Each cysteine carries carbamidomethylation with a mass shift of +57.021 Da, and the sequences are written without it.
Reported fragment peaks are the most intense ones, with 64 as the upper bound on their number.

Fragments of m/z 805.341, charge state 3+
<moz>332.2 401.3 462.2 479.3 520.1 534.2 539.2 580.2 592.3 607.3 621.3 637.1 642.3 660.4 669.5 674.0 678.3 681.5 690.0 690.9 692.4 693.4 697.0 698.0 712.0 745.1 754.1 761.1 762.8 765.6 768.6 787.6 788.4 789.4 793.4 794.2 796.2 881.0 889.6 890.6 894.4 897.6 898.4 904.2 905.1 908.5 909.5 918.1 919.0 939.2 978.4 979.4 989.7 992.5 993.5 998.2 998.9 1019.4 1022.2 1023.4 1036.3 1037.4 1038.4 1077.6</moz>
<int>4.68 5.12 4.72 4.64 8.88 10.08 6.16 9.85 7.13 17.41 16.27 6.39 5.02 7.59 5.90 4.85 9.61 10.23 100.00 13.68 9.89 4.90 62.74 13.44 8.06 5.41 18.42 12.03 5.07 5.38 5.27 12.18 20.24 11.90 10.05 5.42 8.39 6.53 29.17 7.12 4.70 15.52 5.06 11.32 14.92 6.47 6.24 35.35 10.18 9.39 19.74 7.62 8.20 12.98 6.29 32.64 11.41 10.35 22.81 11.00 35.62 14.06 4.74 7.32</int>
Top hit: no confident match

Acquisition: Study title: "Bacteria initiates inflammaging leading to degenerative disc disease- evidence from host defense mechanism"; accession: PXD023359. Species of origin: Homo sapiens. The study asks whether bacteria trigger innate immune stimulation and inflammaging that lead to degenerative disc disease. It compares the proteomes of nucleus pulposus tissue from normal discs of brain-dead organ donors with herniated discs from microdiscectomy and degenerated discs from spinal fusion. Sample details: clinical group: herniated disc. The enzyme used for digestion was trypsin. How were the spectra acquired? On LTQ Orbitrap Velos, using CID. Fragment tolerance: 0.5 m/z.